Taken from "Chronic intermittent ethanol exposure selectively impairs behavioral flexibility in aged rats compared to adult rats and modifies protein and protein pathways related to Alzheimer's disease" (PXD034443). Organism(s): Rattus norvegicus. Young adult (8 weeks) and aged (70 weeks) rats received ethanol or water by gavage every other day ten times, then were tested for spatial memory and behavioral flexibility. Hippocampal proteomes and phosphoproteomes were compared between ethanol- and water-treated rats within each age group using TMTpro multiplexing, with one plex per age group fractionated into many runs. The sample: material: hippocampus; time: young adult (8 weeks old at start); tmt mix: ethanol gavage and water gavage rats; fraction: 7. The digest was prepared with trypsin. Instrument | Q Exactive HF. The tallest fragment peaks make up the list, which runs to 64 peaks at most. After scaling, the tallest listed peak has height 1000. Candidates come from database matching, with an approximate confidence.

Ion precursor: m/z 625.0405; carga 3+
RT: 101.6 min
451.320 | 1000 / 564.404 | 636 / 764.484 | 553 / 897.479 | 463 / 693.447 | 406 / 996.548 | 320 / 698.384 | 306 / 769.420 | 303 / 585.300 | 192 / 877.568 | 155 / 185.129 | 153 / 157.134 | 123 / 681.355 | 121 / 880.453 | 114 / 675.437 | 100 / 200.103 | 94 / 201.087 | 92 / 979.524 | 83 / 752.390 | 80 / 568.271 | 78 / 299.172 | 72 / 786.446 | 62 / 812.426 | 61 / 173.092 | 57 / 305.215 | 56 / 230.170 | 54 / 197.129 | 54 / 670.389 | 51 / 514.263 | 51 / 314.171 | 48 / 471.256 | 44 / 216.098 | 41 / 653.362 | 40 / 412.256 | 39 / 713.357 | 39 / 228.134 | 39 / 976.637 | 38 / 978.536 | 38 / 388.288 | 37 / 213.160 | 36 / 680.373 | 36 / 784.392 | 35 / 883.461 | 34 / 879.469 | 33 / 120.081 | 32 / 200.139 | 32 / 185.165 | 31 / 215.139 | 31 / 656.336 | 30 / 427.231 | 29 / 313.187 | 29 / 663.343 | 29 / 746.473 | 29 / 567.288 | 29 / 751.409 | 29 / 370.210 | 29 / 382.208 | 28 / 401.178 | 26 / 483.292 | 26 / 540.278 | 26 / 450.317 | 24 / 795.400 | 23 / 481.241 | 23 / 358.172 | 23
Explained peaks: a2 = 157.134; int(AE-CO) = 173.092; b2 = 185.129; int(VL-CO) = 185.165; int(QA) = 200.103; int(NI-CO) = 200.139; int(AE) = 201.087; int(VL) = 213.160; int(SQ) = 216.098; int(NI) = 228.134; int(ANI) = 299.172; cleaved tag = 305.215; int(IAQ) = 313.187; int(LAE) = 314.171; int(ASQA) = 358.172; int(ANIA) = 370.210; b4-H2O = 382.208; int(SQAN) = 401.178; int(IAQV) = 412.256; int(QANI) = 427.231; y1 = 451.320; b5 = 471.256; y2 = 564.404; b6-H2O = 567.288; b6-NH3 = 568.271; b6 = 585.300; a7 = 670.389; y3-H2O = 675.437; b7-H2O = 680.373; b7-NH3 = 681.355; y3 = 693.447; b7 = 698.384; y4-H2O = 746.473; b8-H2O = 751.409; b8-NH3 = 752.390; y4 = 764.484; b8 = 769.420; y5 = 877.568; b9-H2O = 879.469; b9-NH3 = 880.453; b9 = 897.479; y6 = 976.637; b10-H2O = 978.536; b10-NH3 = 979.524; b10 = 996.548
Likeliest peptide: LASQANIAQVLAELK(tmtpro) - very high, 99%
Elemental formula: C77[13C]7H146N20[15N]2O25
Calculated mass: 1872.1005 Da
Bond coverage: 11 of 14
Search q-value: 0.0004